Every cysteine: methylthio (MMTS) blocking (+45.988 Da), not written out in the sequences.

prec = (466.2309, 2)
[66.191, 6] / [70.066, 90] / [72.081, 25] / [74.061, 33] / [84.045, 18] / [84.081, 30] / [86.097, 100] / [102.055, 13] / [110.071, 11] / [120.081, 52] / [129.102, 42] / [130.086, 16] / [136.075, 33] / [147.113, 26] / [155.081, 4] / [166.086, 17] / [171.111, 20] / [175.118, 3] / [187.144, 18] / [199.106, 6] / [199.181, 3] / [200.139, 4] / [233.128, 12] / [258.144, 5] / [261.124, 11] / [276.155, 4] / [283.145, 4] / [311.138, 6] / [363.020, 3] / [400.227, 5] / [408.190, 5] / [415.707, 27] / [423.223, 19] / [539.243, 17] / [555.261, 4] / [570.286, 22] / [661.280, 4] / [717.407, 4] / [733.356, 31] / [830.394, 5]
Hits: {"TPYFFEK": 0.99}
Chemical formula: C47H62N8O12; Theoretical neutral mass: 930.4487 Da; Precursor mass error: -1.6 ppm; Matched intensity: 70%; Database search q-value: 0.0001; Protein: Ribosome quality control complex subunit 2 (RQC2, Q12532); Location: 570-576; Species: Saccharomyces cerevisiae; Neutral mass: 930.447 Da
Annotation: 70.07 is Imm-P | 74.06 is a1 | 84.05 is Imm-E-H2O | 84.08 is Imm-K-NH3 | 102.06 is Imm-E | 120.08 is Imm-F | 129.10 is y1-H2O | 130.09 is y1-NH3 | 136.08 is Imm-Y | 147.11 is y1 | 171.11 is a2 | 199.11 is b2 | 233.13 is internal PY-CO | 258.14 is y2-H2O | 261.12 is internal PY | 276.16 is y2 | 283.15 is internal YF-CO | 311.14 is internal YF | 408.19 is internal PYF | 415.71 is y6^2+ | 423.22 is y3 | 555.26 is internal PYFF | 570.29 is y4 | 733.36 is y5 | 830.39 is y6

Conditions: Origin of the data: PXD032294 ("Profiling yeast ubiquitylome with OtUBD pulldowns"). The sample was prepared from Saccharomyces cerevisiae. Sample details: material: whole cell lysate, affinity pulldown eluate; medium: YPD; time: mid-exponential phase. Proteins were digested with trypsin. The peptides were measured on Q Exactive.